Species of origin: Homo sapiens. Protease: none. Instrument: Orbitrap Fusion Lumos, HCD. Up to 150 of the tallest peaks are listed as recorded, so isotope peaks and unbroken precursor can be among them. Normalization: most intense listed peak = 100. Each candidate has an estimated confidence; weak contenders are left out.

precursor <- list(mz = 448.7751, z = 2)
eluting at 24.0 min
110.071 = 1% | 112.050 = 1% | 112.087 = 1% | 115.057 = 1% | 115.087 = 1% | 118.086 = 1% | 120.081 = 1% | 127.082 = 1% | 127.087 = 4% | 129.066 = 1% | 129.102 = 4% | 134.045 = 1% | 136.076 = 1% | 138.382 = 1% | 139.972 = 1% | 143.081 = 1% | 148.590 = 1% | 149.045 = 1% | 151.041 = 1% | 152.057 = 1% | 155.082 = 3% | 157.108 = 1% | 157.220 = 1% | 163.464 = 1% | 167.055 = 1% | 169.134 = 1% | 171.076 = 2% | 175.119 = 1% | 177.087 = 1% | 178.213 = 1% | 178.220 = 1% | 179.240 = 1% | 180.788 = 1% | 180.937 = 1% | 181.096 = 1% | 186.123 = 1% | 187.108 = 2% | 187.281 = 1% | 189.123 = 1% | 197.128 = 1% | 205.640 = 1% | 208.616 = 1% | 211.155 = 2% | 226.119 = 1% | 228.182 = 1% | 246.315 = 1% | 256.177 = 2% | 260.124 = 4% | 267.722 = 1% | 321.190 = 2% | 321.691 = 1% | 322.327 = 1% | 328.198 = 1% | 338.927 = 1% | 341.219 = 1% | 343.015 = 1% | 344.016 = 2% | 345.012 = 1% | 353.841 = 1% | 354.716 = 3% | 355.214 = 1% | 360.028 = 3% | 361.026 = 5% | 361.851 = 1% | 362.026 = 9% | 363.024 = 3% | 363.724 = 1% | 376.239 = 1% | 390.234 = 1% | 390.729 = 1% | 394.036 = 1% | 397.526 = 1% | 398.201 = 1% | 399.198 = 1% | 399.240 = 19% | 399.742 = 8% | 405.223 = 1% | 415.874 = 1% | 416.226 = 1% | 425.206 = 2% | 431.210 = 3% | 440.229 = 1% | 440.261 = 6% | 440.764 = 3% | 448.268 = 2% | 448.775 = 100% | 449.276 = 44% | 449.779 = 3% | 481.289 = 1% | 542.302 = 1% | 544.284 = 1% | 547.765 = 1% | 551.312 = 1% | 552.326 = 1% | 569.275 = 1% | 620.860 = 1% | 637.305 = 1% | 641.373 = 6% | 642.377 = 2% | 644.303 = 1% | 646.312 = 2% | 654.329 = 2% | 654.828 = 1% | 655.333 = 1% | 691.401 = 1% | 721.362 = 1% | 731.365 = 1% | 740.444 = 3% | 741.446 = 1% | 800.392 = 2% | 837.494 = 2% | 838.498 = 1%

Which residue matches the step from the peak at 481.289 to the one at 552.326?
The residue matching the gap of 71.037 is alanine (A), residue mass 71.037.

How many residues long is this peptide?
A total of 8 residues.

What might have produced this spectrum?
  RVPQARAV (probable)

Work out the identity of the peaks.
y1 = 118.086 | y2 = 189.123 | y6 = 641.373 | y6^2 = 321.190 | y7 = 740.444 | b2 = 256.177 | b4 = 481.289 | b5 = 552.326 | b6^2 = 354.716 | b7^2 = 390.234 | y3-NH3 = 328.198 | b6-NH3 = 691.401 | a2 = 228.182 | precursor-NH3^2 = 440.261 | precursor^2 = 448.775 | immonium R-NH3 = 112.087 | y6^2 M+1 = 321.691 | b6^2 M+1 = 355.214 | precursor-NH3^2 M+1 = 440.764 | precursor^2 M+1 = 449.276 | precursor^2 M+2 = 449.779 | y6 M+1 = 642.377 | y7 M+1 = 741.446

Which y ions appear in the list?
y1, y2, y6 and y7.

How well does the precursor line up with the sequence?
The mass error is +0.5 ppm, as the calculated m/z is 448.7749.